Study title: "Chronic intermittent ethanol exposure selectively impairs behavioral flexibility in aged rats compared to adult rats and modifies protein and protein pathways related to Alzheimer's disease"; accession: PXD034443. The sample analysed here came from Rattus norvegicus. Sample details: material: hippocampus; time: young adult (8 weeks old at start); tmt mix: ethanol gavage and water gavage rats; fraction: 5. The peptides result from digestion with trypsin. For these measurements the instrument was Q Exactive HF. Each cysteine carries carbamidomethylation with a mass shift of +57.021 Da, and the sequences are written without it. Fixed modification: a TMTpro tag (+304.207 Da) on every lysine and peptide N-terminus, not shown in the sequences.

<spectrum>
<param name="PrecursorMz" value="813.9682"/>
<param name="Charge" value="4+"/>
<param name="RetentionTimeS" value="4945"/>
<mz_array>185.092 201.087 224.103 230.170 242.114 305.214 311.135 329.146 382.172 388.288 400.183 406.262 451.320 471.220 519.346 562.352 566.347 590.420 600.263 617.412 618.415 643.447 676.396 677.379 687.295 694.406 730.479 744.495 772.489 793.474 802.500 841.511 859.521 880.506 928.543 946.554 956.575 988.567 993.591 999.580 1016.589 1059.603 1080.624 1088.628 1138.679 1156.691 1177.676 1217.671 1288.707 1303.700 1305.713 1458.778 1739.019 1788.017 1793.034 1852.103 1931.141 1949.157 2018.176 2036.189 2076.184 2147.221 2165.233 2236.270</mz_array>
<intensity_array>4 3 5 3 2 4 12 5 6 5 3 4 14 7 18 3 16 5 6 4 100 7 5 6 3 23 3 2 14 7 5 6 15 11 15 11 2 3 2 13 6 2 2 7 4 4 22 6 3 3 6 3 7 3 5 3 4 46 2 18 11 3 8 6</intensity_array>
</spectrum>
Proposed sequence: TLVPSGSAAESPLKEPSLSVQDK
Probability correct: 0.99
Precursor error: +0.1 ppm
Bonds covered: 20 of 22
Order not fixed by the main ion series: P4-S5, K14-E15
Assignments:
ion	m/z
y(1)	451.320
y(2)	566.347
y(3)	694.406
y(4)	793.474
y(5)	880.506
y(6)	993.591
y(7)	1080.624
y(8)	1177.676
y(10)	1739.019
y(11)	1852.103
y(12)	1949.157
y(13)	2036.189
y(14)	2165.233
y(15)	2236.270
b(1)	406.262
b(2)	519.346
b(3)	618.415
b(5)	802.500
b(6)	859.521
b(7)	946.554
b(9)	1088.628
b(10)	1217.671
b(15)	2076.184
y(3)-H2O	676.396
y(3)-NH3	677.379
y(9)-H2O	1288.707
y(12)-H2O	1931.141
y(13)-H2O	2018.176
y(14)-H2O	2147.221
b(6)-H2O	841.511
b(7)-H2O	928.543
b(8)-H2O	999.580
a(3)	590.420
internal PS	185.092
internal AE	201.087
internal PSG-H2O	224.103
internal PSG	242.114
internal PSGS	329.146
internal PSGSA	400.183
internal PSGSAA	471.220
internal KE	562.352
internal PLK	643.447
internal SPLK	730.479
internal PLKE	772.489
internal PLKEPS	956.575
whole tag	305.214